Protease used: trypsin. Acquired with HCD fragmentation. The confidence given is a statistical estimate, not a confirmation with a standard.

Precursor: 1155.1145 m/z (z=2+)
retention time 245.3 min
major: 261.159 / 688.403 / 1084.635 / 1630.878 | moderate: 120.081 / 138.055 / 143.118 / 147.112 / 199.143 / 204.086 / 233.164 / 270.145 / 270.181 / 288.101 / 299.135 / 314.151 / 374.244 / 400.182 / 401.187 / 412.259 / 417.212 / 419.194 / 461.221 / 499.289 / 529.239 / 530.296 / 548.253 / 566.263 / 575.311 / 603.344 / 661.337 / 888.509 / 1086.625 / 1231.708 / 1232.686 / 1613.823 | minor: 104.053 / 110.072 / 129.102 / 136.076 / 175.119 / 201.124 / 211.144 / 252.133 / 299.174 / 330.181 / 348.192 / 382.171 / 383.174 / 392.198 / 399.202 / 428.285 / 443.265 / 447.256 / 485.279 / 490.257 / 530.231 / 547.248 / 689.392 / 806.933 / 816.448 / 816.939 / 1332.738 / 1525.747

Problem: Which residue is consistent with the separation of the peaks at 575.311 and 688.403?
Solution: The gap amounts to 113.092; the matching residue is leucine or isoleucine (L/I) at residue mass 113.084.

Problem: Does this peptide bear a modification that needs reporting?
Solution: Nope.

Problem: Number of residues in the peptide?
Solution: It contains 21 residues.

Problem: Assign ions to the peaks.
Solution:
m/z 147.112: y(1)
m/z 447.256: y(4)
m/z 575.311: y(5)
m/z 688.403: y(6)
m/z 888.509: y(8)
m/z 1084.635: y(10)
m/z 1231.708: y(11)
m/z 1332.738: y(12)
m/z 1630.878: y(15)
m/z 261.159: b(2)
m/z 374.244: b(3)
m/z 129.102: y(1)-H2O
m/z 806.933: y(15)-H2O^2+
m/z 443.265: b(4)-H2O
m/z 530.296: b(5)-H2O
m/z 661.337: b(6)-H2O
m/z 233.164: a(2)
m/z 201.124: int(LS)
m/z 299.135: int(PSN)
m/z 330.181: int(FLS-H2O)
m/z 348.192: int(FLS)
m/z 400.182: int(PSNT)
m/z 419.194: int(LSSM)
m/z 547.248: int(PSNTF)
m/z 104.053: immonium M
m/z 120.081: immonium F

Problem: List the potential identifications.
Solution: LFLSSMPSNTFPVTVLQNSVK, 99%

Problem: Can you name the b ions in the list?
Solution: b2 and b3.

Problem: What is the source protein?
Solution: Dynein axonemal heavy chain 6 (DNAH6, Q9C0G6), residues 3631 to 3651.

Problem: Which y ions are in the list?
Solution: y1, y4, y5, y6, y8, y10, y11, y12 and y15.